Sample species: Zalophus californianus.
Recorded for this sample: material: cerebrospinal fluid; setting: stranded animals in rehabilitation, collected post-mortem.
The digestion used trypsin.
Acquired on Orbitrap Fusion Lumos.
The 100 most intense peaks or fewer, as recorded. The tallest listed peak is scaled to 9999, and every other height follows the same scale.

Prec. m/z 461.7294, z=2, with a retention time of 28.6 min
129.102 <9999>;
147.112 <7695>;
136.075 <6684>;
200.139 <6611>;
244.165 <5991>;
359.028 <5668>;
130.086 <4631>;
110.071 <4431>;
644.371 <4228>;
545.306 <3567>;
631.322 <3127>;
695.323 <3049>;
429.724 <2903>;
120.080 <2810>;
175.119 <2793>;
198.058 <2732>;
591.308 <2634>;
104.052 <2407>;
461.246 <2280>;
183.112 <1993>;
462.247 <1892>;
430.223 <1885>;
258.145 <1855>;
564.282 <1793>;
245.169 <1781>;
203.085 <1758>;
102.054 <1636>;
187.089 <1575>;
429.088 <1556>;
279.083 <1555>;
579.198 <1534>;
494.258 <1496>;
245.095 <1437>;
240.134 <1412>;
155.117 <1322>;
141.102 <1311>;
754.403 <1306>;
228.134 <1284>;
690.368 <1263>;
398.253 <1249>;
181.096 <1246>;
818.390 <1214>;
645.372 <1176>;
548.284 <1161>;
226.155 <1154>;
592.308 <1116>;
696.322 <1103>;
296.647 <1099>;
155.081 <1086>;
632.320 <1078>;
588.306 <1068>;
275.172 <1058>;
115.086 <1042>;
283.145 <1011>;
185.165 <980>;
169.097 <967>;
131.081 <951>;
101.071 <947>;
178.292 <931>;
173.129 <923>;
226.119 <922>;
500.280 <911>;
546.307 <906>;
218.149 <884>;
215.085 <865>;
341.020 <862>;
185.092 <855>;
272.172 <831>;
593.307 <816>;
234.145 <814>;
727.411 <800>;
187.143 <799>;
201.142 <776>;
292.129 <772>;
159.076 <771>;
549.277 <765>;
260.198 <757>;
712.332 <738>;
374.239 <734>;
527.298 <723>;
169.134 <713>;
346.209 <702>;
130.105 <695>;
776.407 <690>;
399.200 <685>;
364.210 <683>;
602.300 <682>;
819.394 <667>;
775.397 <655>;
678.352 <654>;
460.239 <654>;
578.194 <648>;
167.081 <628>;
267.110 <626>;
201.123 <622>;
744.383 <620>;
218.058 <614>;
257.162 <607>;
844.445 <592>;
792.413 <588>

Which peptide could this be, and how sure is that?
1) NLMAM[+15.9949]AQK 90%
2) NLM[+15.9949]AMAQK 5%
Same sequence; the site is what is uncertain.

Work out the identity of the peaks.
129.102 [y1-H2O] | 147.112 [y1] | 200.139 [a2] | 130.086 [y1-NH3] | 631.322 [y6-CH4SO] | 695.323 [y6] | 104.052 [imm. M] | 258.145 [y2-NH3] | 564.282 [y5] | 228.134 [b2] | 696.322 [y6 13C] | 632.320 [y6-CH4SO 13C] | 275.172 [y2] | 101.071 [imm. Q] | 500.280 [y5-CH4SO] | 201.142 [a2 13C] | 346.209 [y3] | 130.105 [y1-H2O 13C] | 257.162 [y2-H2O]

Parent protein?
Complement C4-B-like (LOC113927201, A0A6J2DQU4), residues 1214 to 1221.

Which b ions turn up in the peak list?
b2.

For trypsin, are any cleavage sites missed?
Missed cleavages: none.